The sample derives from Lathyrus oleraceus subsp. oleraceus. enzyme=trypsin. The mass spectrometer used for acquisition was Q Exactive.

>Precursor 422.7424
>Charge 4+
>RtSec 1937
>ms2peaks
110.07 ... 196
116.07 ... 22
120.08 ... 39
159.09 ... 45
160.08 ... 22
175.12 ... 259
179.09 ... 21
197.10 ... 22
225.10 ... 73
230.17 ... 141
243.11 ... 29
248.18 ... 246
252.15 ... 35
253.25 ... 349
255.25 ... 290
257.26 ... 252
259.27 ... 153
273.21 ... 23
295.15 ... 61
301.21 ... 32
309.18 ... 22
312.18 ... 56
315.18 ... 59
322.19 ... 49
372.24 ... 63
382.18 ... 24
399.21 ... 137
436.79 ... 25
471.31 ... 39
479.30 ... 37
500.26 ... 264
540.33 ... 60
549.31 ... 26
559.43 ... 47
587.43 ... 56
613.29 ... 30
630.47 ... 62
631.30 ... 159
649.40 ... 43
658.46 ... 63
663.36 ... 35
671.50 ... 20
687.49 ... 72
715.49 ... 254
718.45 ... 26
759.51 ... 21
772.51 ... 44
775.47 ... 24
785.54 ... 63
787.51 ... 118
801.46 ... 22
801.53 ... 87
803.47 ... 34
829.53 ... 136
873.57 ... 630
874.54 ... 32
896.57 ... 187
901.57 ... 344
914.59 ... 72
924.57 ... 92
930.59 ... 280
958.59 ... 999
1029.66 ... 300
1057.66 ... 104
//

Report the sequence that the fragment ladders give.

The 4+ precursor at m/z 422.7424 corresponds to a neutral mass of 1686.940 Da.

y ions, from the C-terminus, starting at water plus a proton (19.018):
y1 175.12: +156.10 = R
y2 312.18: +137.06 = H
y3 399.21: +87.03 = S
y4 500.26: +101.05 = T
y5 631.30: +131.04 = M
MH+ - last y ion: 1056.65 = residues not identified by this step

Starting from a proton (1.007), the b series reads from the N-terminus:
b1 587.43: +586.42 = K(+229.16) with the terminal +229.16
b2 658.46: +71.03 = A
b3 715.49: +57.03 = G
b4 901.57: +186.08 = W
b5 958.59: +57.02 = G
b6 1057.66: +99.07 = V

For the matched peptide, [+229.1629]-K[+229.1629]AGWGVMTSHR, the calculated mass is 1686.939 Da.

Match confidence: 0.99
Annotated peaks: Imm-H = 110.07, Imm-W = 159.09, y1 = 175.12, int. SH-CO = 197.10, int. SH = 225.10, cleaved tag = 230.17, y2-NH3 = 295.15, y2 = 312.18, y3-NH3 = 382.18, y3 = 399.21, y4 = 500.26, a1 = 559.43, b1 = 587.43, y5-H2O = 613.29, a2 = 630.47, y5 = 631.30, b2 = 658.46, a3 = 687.49, b3 = 715.49, a4 = 873.57, b4 = 901.57, a5 = 930.59, b5 = 958.59, a6 = 1029.66, b6 = 1057.66